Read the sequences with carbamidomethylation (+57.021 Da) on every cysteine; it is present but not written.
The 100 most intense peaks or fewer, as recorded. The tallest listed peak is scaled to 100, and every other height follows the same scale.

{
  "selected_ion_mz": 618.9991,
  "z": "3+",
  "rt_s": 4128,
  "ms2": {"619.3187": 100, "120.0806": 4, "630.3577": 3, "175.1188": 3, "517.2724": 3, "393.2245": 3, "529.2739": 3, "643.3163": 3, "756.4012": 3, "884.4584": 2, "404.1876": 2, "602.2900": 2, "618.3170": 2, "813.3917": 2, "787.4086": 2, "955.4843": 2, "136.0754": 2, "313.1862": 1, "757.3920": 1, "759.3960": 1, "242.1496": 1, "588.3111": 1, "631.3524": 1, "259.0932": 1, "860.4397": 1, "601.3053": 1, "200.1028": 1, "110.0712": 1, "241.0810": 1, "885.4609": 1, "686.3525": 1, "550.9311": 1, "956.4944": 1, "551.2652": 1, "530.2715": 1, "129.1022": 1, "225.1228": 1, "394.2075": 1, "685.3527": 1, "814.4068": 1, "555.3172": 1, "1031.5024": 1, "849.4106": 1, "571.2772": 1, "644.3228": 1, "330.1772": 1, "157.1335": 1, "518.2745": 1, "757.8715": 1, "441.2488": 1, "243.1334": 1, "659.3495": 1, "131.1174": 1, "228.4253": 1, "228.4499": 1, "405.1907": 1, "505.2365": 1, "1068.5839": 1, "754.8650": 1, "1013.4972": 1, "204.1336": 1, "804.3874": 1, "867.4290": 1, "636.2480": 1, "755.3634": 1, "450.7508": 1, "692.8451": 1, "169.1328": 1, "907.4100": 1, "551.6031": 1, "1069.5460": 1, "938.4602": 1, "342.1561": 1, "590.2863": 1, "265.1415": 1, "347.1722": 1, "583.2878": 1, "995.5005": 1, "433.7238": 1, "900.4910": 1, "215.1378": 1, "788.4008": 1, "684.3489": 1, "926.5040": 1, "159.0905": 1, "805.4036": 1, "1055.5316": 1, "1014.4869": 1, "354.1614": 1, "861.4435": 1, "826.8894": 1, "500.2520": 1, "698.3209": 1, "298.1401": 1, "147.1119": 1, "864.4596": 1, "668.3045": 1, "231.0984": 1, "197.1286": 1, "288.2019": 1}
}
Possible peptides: {"IQAQFAQLAQLNPQER": "99%"}
Formula: C81H131N25O25 | Calculated mass: 1853.9748 Da | Intensity explained: 17% | Bond coverage: 12 of 15 | Stretches of unproven order: I1-Q2, P13-E15
Fragment annotation:
| m/z | ion |
|---|---|
| 175.1188 | y1 |
| 529.2739 | y4 |
| 265.1415 | y4^2 |
| 643.3163 | y5 |
| 756.4012 | y6 |
| 884.4584 | y7 |
| 955.4843 | y8 |
| 1068.5839 | y9 |
| 242.1496 | b2 |
| 313.1862 | b3 |
| 441.2488 | b4 |
| 588.3111 | b5 |
| 659.3495 | b6 |
| 787.4086 | b7 |
| 900.4910 | b8 |
| 867.4290 | y7-NH3 |
| 433.7238 | y7-H2O^2 |
| 938.4602 | y8-NH3 |
| 225.1228 | b2-NH3 |
| 631.3524 | a6 |
| 347.1722 | internal-AQF |
| 120.0806 | imm. F |
| 644.3228 | y5 M+1 |
| 885.4609 | y7 M+1 |
| 956.4944 | y8 M+1 |

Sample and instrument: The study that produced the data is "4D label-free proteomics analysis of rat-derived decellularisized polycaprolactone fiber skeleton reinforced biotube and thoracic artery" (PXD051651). Sample origin: Rattus norvegicus. Sample conditions: material: decellularized polycaprolactone fiber reinforced biotube. Protease: trypsin. The instrument was Orbitrap Fusion, and the fragmentation method was HCD.